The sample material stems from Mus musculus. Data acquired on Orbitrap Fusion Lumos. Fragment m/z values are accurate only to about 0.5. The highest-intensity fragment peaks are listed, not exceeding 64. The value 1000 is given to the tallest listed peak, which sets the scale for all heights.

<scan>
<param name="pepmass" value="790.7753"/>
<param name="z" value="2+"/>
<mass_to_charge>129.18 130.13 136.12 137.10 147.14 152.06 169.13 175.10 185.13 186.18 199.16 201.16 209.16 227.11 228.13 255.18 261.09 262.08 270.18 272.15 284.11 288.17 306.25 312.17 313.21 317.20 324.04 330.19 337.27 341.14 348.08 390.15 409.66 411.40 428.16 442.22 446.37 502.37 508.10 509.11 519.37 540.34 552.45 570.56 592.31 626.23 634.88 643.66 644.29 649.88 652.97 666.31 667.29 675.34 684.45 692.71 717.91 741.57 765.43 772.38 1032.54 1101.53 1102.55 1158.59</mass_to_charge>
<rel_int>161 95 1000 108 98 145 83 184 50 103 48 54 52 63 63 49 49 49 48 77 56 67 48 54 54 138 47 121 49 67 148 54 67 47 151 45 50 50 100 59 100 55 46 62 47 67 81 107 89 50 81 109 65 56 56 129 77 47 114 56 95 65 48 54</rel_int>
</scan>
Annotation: nothing assigned
Candidate: unidentified
Measured neutral mass: 1579.536 Da